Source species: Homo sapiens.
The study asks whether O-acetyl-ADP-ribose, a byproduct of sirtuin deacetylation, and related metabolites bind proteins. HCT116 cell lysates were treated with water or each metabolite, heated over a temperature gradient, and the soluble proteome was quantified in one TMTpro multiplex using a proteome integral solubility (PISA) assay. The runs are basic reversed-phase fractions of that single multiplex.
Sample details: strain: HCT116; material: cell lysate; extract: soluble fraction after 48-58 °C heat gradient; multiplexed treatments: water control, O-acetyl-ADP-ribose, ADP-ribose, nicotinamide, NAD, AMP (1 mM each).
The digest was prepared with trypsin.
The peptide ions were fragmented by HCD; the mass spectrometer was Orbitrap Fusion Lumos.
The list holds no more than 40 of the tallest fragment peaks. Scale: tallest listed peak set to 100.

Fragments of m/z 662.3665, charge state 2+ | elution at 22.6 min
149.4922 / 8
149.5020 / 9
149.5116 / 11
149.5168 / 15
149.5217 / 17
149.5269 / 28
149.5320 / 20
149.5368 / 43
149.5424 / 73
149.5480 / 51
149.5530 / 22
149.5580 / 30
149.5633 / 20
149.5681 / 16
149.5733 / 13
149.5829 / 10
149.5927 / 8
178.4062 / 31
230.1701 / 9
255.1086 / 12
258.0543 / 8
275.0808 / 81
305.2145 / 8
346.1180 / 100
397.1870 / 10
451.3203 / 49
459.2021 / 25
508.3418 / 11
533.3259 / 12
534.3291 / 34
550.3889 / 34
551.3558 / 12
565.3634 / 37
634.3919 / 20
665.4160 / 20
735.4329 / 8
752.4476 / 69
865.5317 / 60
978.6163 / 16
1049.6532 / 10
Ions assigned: 346.12 (b3), 275.08 (b2), 752.45 (y4), 865.53 (y5), 451.32 (y1), 550.39 (y2), 459.20 (b4), 665.42 (y3), 978.62 (y6), 1049.65 (y7), 305.21 (whole tag), 258.05 (b2-NH3)
Peptide: NC(cam)AIISDVK(tmtpro)
Conf.: 99%
Modified residues: carbamidomethylation on C2 and a TMTpro tag on K9; Monoisotopic mass: 1322.7189 Da; Mass error: -0.3 ppm; Matched intensity: 45%; Backbone bonds with an ion: 7 of 8; From protein: Lysine-specific demethylase 3B (KDM3B, Q7LBC6); Species: Homo sapiens; Order taken from the database: N1-C2